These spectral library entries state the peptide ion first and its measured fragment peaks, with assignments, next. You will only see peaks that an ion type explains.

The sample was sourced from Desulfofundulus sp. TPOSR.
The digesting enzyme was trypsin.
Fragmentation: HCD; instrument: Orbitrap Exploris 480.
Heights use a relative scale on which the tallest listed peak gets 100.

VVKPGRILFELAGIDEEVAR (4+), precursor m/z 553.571
ion at 102.0555, 18 imm. E
ion at 120.0817, 7 imm. F
ion at 143.1183, 17 internal GI-28
ion at 158.0938, 3 y1-17
ion at 171.1142, 8 internal GI
ion at 171.1499, 21 a2
ion at 175.1198, 15 y1
ion at 199.1453, 12 b2
ion at 217.0827, 11 internal DE-28
ion at 228.1719, 3 internal VK
ion at 229.1226, 5 y4-17(2+)
ion at 245.0780, 15 internal DE
ion at 246.1568, 22 y2
ion at 286.1417, 5 internal GID
ion at 345.2260, 33 y3
ion at 359.6718, 3 y6(2+)
ion at 374.1222, 5 internal DEE
ion at 456.2572, 5 y4-18
ion at 474.2685, 55 y4
ion at 505.8271, 3 b9(2+)
ion at 570.3528, 43 b10(2+)
ion at 585.3034, 9 y5-18
ion at 603.3121, 46 y5
ion at 617.8955, 4 b11-18(2+)
ion at 626.8967, 29 b11(2+)
ion at 662.4154, 18 b12(2+)
ion at 690.9256, 53 b13(2+)
ion at 700.3249, 10 y6-18
ion at 718.3394, 100 y6
ion at 747.4614, 3 b14(2+)
ion at 804.9825, 8 b15(2+)
ion at 831.4293, 4 y7
ion at 888.4422, 11 y8
ion at 1139.6973, 9 b10
ion at 1140.7001, 9 b10+i
ion at 1380.8419, 8 b13
Estimated confidence: very strong

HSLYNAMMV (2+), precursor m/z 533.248
ion at 104.0533, 100 imm. M
ion at 110.0721, 15 imm. H
ion at 118.0865, 11 y1
ion at 136.0765, 19 imm. Y
ion at 173.1292, 4 internal SL-28
ion at 201.1250, 9 internal SL
ion at 225.0998, 8 b2
ion at 249.1277, 29 y2
ion at 308.1507, 7 b5(2+)
ion at 338.1862, 6 b3
ion at 343.6715, 5 b6(2+)
ion at 501.2480, 8 b4
ion at 615.2896, 31 b5
ion at 668.3180, 9 b6-18
ion at 669.3049, 8 b6-17
ion at 686.3296, 78 b6
ion at 789.3732, 8 a7
ion at 799.3700, 7 b7-18
ion at 800.3455, 8 b7-17
ion at 817.3724, 35 b7
ion at 948.4038, 4 b8
Estimated confidence: very strong

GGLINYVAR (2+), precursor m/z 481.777
ion at 136.0766, 3 imm. Y
ion at 158.0939, 2 y1-17
ion at 175.1196, 9 y1
ion at 199.1810, 7 internal LI-28
ion at 200.1403, 4 a3
ion at 227.1773, 1 internal LI
ion at 228.1353, 32 b3
ion at 246.1569, 8 y2
ion at 278.1166, 3 internal NY
ion at 313.2232, 6 a4
ion at 341.2194, 3 b4
ion at 345.2256, 13 y3
ion at 377.1848, 3 internal NYV
ion at 391.1992, 1 internal INY
ion at 438.2404, 2 b5-17
ion at 491.2640, 2 y4-17
ion at 508.2902, 25 y4
ion at 605.3057, 9 y5-17
ion at 622.3333, 100 y5
ion at 718.3945, 2 y6-17
ion at 735.4174, 44 y6
Estimated confidence: very strong

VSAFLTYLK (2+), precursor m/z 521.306
ion at 120.0812, 32 imm. F
ion at 129.1031, 10 y1-18
ion at 130.0869, 5 y1-17
ion at 131.0824, 10 internal SA-28
ion at 136.0765, 12 imm. Y
ion at 141.0679, 3 internal SA-18
ion at 147.1134, 16 y1
ion at 159.0772, 6 internal SA
ion at 159.1136, 57 a2
ion at 169.0980, 31 b2-18
ion at 187.1083, 37 b2
ion at 191.1193, 7 internal AF-28
ion at 215.1391, 4 internal LT
ion at 219.1145, 7 internal AF
ion at 233.1667, 9 internal FL-28
ion at 240.1352, 26 b3-18
ion at 258.1473, 6 b3
ion at 260.1989, 14 y2
ion at 261.1608, 10 internal FL
ion at 265.1201, 6 internal TY
ion at 306.1458, 11 internal SAF
ion at 332.1970, 4 internal AFL
ion at 360.1952, 7 internal LTY-18
ion at 362.2085, 5 internal FLT
ion at 378.2016, 6 internal LTY
ion at 419.2299, 5 internal SAFL
ion at 423.2609, 23 y3
ion at 433.2454, 8 internal AFLT
ion at 524.3086, 36 y4
ion at 637.3937, 38 y5
ion at 784.4623, 53 y6
ion at 855.5000, 81 y7
ion at 924.5263, 12 y8-18
ion at 942.5316, 100 y8
Estimated confidence: very strong

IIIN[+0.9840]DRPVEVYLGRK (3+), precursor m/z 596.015
ion at 129.1027, 6 y1-18
ion at 136.0760, 6 imm. Y
ion at 199.1811, 43 a2
ion at 227.1760, 16 b2
ion at 360.2371, 1 y3
ion at 500.2482, 2 internal IN[+0.9840]DR
ion at 608.8646, 7 y10(2+)
ion at 636.3837, 2 y5
ion at 657.8660, 2 y11-17(2+)
ion at 666.3770, 38 y11(2+)
ion at 714.8789, 2 y12-18(2+)
ion at 715.3822, 3 y12-17(2+)
ion at 723.8903, 30 y12(2+)
ion at 771.4258, 4 y13-18(2+)
ion at 771.9244, 7 y13-17(2+)
ion at 780.4332, 100 y13(2+)
ion at 836.9742, 14 y14(2+)
ion at 1060.6218, 4 y9
Estimated confidence: very strong

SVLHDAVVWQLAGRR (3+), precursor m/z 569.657
ion at 101.0714, 2 imm. Q
ion at 110.0718, 30 imm. H
ion at 159.0930, 8 imm. W
ion at 159.1135, 56 a2
ion at 175.1198, 13 y1
ion at 187.1083, 32 b2
ion at 223.1565, 6 internal LH-28
ion at 251.1510, 13 internal LH
ion at 253.0933, 7 internal HD
ion at 286.1421, 3 internal DAV
ion at 300.1947, 3 b3
ion at 366.1790, 4 internal LHD
ion at 388.2423, 3 y3
ion at 409.2583, 4 a4
ion at 437.2506, 5 b4
ion at 442.2542, 5 y4-17
ion at 443.7580, 3 y7(2+)
ion at 459.2788, 4 y4
ion at 469.9269, 75 y12(3+)
ion at 493.2885, 4 y8(2+)
ion at 507.6226, 35 y13(3+)
ion at 507.9558, 36 y13(3+)+i
ion at 540.6429, 7 y14(3+)
ion at 542.8225, 6 y9(2+)
ion at 552.2862, 3 b5
ion at 555.3367, 4 y5-17
ion at 563.9875, 5 prec-17(3+)
ion at 572.3656, 6 y5
ion at 578.3441, 39 y10(2+)
ion at 623.3168, 4 b6
ion at 627.3399, 2 y11-17(2+)
ion at 635.8570, 100 y11(2+)
ion at 683.3926, 5 y6-17
ion at 700.4260, 3 y6
ion at 704.3870, 90 y12(2+)
ion at 722.3818, 6 b7
ion at 752.4217, 3 y13-17(2+)
ion at 760.9292, 70 y13(2+)
ion at 821.4551, 7 b8
ion at 869.4813, 5 y7-17
ion at 886.5074, 3 y7
ion at 968.5411, 3 y8-17
Estimated confidence: very strong